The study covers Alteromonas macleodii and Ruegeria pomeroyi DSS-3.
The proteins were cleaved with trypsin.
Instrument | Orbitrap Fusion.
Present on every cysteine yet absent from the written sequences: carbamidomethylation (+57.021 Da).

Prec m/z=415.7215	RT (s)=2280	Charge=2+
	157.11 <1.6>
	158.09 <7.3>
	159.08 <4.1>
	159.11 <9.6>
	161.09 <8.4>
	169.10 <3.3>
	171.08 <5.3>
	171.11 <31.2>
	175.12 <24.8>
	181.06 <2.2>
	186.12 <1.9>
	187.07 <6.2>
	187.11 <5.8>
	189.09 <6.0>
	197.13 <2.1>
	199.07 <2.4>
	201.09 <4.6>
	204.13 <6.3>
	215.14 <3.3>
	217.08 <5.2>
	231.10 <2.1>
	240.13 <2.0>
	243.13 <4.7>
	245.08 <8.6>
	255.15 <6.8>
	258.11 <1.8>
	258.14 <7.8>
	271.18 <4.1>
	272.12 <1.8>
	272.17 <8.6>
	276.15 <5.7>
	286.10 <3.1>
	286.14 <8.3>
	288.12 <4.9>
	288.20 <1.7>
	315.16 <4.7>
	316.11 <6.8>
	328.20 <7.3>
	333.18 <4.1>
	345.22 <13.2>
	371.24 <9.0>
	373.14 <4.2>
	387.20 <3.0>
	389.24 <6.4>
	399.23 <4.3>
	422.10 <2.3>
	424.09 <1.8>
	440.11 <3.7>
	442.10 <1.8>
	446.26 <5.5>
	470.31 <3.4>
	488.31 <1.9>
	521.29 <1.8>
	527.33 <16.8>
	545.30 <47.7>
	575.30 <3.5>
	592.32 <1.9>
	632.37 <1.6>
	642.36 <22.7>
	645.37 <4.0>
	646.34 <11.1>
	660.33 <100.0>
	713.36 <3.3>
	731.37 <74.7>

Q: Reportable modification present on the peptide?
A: No.

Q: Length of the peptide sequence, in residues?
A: 8 residues in total.

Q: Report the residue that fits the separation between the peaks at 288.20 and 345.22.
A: The residue mass of glycine (G) is 57.02, which matches the gap of 57.02.

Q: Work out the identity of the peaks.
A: 175.12 y1 +R, 288.20 y2 +L, 345.22 y3 +G, 545.30 y5 +EA, 660.33 y6 +D, 731.37 y7 +A, 171.11 b2 +VA, 286.14 b3 +D, 157.11 y1-H2O, 158.09 y1-NH3, 271.18 y2-NH3, 328.20 y3-NH3, 399.23 y4-NH3, 713.36 y7-H2O, 258.14 a3, 159.08 int. AD-CO, 187.07 int. AD, 201.09 int. EA, 217.08 int. DE-CO, 245.08 int. DE, 258.11 int. EAG, 316.11 int. ADE, 373.14 int. DEAG

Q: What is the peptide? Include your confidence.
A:
* VADEAGLR (firm)
Probably mixed in: STDGVVPR/2 at m/z 415.72, with 189.09 b2, 272.17 y2, 371.24 y3, 470.31 y4, 527.33 y5, 642.36 y6